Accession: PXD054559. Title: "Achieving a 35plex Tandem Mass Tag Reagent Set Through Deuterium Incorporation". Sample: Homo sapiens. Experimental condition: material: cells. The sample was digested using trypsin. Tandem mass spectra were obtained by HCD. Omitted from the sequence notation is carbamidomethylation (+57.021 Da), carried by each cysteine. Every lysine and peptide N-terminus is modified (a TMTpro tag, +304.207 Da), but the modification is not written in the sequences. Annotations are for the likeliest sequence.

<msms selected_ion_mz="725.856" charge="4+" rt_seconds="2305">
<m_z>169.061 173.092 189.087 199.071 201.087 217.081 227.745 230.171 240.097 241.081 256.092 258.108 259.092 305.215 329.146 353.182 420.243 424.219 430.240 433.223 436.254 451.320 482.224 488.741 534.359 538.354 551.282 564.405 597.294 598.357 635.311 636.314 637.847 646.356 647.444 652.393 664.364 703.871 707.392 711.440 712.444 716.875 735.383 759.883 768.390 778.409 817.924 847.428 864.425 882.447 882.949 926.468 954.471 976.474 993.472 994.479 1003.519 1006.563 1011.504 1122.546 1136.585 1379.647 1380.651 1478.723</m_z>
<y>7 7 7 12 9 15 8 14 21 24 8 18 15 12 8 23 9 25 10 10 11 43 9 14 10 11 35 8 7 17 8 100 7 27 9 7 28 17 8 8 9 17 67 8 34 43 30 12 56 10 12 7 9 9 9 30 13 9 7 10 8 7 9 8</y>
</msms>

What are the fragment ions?
int(TD-CO) at 189.087 | int(TD-H2O) at 199.071 | int(TD) at 217.081 | int(EE-H2O) at 241.081 | int(EE) at 259.092 | whole tag at 305.215 | b1 at 420.243 | y1 at 451.320 | y2 at 538.354 | b3 at 636.314 | y8-NH3++ at 637.847 | y8++ at 646.356 | y3 at 652.393 | y9++ at 703.871 | a4 at 707.392 | b4 at 735.383 | y10-NH3++ at 759.883 | y10++ at 768.390 | y11++ at 817.924 | b5 at 864.425 | y12++ at 882.447 | y12++ M+1 at 882.949 | y14++ at 954.471 | b6 at 993.472 | y6 at 1006.563

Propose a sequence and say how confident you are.
DTDVEEGSEVEDERPAWNSK
Confidence: high, 99%
Close rivals: none close

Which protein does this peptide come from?
Sodium-dependent neutral amino acid transporter B(0)AT2 (SLC6A15, Q9H2J7), residues 48 to 67.

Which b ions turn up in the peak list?
b1, b3, b4, b5 and b6.